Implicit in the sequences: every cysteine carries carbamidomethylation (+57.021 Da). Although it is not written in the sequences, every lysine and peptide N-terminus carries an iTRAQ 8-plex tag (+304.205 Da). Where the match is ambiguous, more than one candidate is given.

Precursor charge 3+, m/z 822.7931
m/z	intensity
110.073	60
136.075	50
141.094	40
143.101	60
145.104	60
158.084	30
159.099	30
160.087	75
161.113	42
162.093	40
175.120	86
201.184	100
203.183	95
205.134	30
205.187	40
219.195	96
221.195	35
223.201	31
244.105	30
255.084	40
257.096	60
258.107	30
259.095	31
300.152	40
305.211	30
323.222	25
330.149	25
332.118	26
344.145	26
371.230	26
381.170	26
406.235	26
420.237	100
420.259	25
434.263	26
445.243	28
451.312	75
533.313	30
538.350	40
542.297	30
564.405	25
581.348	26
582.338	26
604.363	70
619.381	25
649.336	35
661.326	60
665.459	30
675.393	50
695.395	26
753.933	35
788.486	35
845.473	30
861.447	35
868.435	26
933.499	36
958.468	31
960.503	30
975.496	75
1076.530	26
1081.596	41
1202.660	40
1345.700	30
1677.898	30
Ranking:
1. DLAALGDKVNSLGETAQR | confident, 99%
PTMs: only the fixed ones; Monoisotopic mass: 2465.3699 Da; Mass error: -5.0 ppm; Bonds covered: 9 of 17; Protein's organism: Mus musculus; Observed mass: 2465.357 Da; Order taken from the database: L2-A3, G6-D7, K8-V9, S11-L12, G13-Q17
Peak identities:
- b1, 420.237
- y1, 175.120
- y9, 975.496
- b3, 604.363
- y6, 661.326
- b4, 675.393
- b5, 788.486
- y11++, 753.933
- y8, 861.447
- y9-NH3, 958.468

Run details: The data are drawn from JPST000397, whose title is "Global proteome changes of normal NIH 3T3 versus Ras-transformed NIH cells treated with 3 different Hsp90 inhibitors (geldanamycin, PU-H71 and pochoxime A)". The biological material was derived from Mus musculus. Sample conditions: material: cultured fibroblast cells; time: 24 h treatment; medium: DMEM with 10% fetal bovine serum; mixed in run: normal NIH-3T3 and Ras-transformed NIH-3T3 cells treated with vehicle (DMSO), geldanamycin, PU-H71 or pochoxime A. Proteins were cut into peptides with trypsin. MS instrument: TripleTOF 5600.